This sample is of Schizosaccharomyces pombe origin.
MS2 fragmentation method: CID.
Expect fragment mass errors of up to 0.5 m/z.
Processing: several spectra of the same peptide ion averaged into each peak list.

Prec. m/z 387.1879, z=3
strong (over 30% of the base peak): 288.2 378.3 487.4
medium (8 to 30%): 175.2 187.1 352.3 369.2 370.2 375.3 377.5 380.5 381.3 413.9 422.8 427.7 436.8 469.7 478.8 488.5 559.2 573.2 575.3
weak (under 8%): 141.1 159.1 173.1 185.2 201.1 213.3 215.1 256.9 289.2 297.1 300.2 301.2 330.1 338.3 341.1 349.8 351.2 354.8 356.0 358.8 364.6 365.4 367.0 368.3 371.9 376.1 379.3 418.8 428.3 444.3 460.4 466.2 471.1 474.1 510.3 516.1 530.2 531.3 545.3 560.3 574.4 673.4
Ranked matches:
- GEYHGGDGVIR: near certain
PTMs: none; Formula: C49H74N16O17; Matched intensity: 48%; Backbone bonds with an ion: 6 of 10; From protein: Uncharacterized protein C11D3.14c (SPAC11D3.14c, Q10093); Position in protein: 1170-1180
Labelled peaks:
175.2 y1
288.2 y2
444.3 y4
559.2 y5
673.4 y7
487.4 y9++
187.1 b2
436.8 b9++
369.2 y3-H2O
378.3 b8-H2O++
427.7 b9-H2O++
159.1 a2
381.3 parent-H2O+++
370.2 y3-H2O M+1
560.3 y5 M+1